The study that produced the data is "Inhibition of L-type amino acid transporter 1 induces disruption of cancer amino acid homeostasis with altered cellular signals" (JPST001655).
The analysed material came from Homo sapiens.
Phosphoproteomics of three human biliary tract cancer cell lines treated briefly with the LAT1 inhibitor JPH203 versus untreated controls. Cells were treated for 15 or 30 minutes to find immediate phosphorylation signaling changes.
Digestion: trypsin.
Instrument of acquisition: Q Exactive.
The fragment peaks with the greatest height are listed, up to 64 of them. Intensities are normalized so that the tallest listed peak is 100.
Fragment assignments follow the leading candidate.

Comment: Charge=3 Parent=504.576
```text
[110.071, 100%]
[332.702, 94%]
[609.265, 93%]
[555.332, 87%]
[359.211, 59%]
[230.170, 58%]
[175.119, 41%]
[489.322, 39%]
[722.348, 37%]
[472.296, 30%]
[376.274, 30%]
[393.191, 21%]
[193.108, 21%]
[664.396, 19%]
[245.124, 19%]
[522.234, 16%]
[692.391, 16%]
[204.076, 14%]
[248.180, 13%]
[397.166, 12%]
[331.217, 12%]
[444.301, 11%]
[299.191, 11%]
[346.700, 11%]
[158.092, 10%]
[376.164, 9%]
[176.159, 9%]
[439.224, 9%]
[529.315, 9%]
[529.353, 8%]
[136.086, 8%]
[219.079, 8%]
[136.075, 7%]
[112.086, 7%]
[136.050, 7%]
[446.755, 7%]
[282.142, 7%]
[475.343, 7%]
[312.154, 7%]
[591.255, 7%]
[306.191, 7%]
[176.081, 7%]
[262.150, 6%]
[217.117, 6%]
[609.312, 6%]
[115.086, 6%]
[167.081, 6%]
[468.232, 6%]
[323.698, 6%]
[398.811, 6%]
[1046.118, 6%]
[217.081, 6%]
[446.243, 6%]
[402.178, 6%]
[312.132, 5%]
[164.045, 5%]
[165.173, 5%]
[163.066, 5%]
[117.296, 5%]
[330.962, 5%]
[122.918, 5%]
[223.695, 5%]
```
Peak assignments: y1 +R = 175.119, y2 +S = 262.150, y3 +M = 393.191, y4 +E = 522.234, y5 +S = 609.265, y6 +L = 722.348, b1 +[+229.1629]-E = 359.211, b2 +L = 472.296, y1-NH3 = 158.092, y2-NH3 = 245.124, y3-NH3 = 376.164, y5-H2O = 591.255, b3-H3PO4 = 555.332, b4-H3PO4 = 692.391, b4-H3PO4²⁺ = 346.700, b6-H3PO4²⁺ = 446.755, a1 = 331.217, a2 = 444.301, int SE = 217.081, int MS = 219.079, imm(H) = 110.071, imm(R-NH3) = 112.086, tag ion = 230.170
Best hit: [+229.1629]-ELT[+79.9663]HLSEMSR, probability 99%
Formula: C57[13C]4H104N16[15N]O23PS; Calculated monoisotopic mass: 1510.7054 Da; Intensity explained: 60%